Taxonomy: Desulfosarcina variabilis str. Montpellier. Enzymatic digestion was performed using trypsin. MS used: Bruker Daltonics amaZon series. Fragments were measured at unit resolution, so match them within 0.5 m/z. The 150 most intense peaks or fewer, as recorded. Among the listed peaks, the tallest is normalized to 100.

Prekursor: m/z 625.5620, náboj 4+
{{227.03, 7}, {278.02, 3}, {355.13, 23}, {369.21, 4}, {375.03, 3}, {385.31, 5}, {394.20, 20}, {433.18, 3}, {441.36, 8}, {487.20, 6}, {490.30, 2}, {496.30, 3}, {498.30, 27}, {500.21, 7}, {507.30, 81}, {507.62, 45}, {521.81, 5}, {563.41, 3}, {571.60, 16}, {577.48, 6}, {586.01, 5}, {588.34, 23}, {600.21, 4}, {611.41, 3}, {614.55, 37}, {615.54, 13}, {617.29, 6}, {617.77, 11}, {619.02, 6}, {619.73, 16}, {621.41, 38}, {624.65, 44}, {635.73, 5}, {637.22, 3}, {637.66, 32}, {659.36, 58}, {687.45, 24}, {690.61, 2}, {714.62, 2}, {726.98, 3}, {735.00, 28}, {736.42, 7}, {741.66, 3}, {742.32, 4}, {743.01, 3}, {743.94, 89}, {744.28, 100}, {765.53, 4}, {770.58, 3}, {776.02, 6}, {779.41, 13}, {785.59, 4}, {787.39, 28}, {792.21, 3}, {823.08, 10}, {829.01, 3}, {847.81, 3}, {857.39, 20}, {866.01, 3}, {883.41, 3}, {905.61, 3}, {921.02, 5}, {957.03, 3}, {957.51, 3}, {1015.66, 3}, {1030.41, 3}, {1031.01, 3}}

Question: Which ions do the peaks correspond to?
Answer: y3 +YMK 441.36 | y4 +F 588.34 | y5 +A 659.36 | y6 +Q 787.39 | y6++ 394.20 | y8++ +PE 507.30 | y16+++ 637.66 | b12++ 687.45 | b13++ +I 744.28 | b15++ +PE 857.39 | b16++ +Q 921.02 | b16+++ 614.55 | b13-H2O++ 735.00 | p-H2O++++ 621.41

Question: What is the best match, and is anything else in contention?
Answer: {"AFKEIC(cam)EGVHDSIPEQAFYMK": "99%"}

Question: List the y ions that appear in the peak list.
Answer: y3, y4, y5, y6, y8 and y16.

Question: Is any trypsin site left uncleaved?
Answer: 1; cleavage was missed after K3.

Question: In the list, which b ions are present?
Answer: b12, b13, b15 and b16.